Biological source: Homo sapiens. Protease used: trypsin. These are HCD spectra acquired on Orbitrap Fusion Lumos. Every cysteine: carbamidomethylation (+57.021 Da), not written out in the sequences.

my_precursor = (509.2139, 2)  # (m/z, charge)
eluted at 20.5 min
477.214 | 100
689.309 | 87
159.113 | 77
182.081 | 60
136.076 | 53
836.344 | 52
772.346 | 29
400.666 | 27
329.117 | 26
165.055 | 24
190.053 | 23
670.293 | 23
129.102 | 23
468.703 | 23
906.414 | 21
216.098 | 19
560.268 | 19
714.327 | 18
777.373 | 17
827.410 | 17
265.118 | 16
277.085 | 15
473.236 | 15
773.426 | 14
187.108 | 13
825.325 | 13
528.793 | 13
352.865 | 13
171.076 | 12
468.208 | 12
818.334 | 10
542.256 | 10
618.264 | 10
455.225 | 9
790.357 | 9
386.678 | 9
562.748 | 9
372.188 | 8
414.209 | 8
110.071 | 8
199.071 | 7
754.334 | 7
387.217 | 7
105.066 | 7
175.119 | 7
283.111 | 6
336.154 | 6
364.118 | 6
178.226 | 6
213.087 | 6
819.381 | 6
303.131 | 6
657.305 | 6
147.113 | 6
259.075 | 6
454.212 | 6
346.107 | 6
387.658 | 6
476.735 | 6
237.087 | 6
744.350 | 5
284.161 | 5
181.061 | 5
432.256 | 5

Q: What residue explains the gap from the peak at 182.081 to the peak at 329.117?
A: The two peaks differ by 147.036; this matches methionine (M) with oxidation, residue mass 147.035.

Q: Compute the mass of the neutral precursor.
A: Computed: 1016.413 Da. Method: (m/z − 1.00728) × 2.

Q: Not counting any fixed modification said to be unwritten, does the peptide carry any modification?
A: Yes, modified as follows: oxidation on M8.

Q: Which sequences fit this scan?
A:
- KGGETSEM[Oxidation]Y [0.99]

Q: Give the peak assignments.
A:
477.214: precursor-CH4SO^2
689.309: b7
182.081: y1
136.076: immonium Y
836.344: b8
772.346: b8-CH4SO
329.117: y2
560.268: b6
265.118: y2-CH4SO
473.236: b5
825.325: y8-CH4SO
818.334: b8-H2O
542.256: b6-H2O
455.225: b5-H2O
372.188: b4
336.154: b7-H2O^2
364.118: SEM[Oxidation] internal
346.107: SEM[Oxidation]-H2O internal

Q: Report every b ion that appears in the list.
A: b4, b5, b6, b7 and b8.

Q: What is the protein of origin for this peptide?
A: Fibrinogen beta chain (FGB, P02675), residues 247 to 255.